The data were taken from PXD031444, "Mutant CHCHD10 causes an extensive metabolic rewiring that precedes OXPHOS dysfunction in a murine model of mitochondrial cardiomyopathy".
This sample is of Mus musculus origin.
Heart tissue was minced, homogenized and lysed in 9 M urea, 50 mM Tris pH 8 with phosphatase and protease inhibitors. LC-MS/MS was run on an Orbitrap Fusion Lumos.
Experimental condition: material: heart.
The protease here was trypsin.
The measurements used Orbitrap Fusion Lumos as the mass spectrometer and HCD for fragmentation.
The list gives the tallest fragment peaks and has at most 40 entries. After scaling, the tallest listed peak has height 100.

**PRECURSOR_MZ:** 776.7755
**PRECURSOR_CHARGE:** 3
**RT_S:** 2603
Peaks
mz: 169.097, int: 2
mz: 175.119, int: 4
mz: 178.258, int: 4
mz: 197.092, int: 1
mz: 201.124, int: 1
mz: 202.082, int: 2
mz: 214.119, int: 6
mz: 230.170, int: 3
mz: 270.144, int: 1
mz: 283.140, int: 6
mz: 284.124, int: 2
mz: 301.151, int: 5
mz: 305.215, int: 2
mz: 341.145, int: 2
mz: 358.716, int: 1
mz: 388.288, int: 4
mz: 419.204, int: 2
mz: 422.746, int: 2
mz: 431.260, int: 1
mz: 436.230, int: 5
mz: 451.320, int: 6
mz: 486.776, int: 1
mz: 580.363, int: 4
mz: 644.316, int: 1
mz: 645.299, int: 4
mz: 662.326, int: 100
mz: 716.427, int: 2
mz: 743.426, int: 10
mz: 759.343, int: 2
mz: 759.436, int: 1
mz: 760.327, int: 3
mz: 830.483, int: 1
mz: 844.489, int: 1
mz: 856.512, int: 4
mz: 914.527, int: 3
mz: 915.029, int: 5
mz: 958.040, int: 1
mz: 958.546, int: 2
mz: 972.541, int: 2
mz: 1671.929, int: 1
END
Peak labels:
- 451.320: y1 +K[TMTpro]
- 580.363: y2 +E
- 743.426: y3 +Y
- 856.512: y4 +I
- 830.483: y8^2
- 914.527: y10^2 +PA
- 958.040: y11^2 +S
- 214.119: b2 +VN
- 301.151: b3 +S
- 197.092: b2-NH3
- 283.140: b3-H2O
- 284.124: b3-NH3
- 716.427: internal-PADK[TMTpro]
- 844.489: internal-PADK[TMTpro]Q
- 972.541: internal-PADK[TMTpro]QQ
- 305.215: intact tag
- 915.029: y10^2 iso1
- 958.546: y11^2 iso1
Top candidate: VNSLSPADK[TMTpro]QQIYEK[TMTpro] (secure)
Chemical formula: C91[13C]14H172N22[15N]4O32 | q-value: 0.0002 | From protein: Presequence protease, mitochondrial (Pitrm1, Q8K411) | Organism: Mus musculus | Precursor neutral mass: 2327.305 Da | Stretches of unproven order: V1-N2, P6-A7, D8-Q11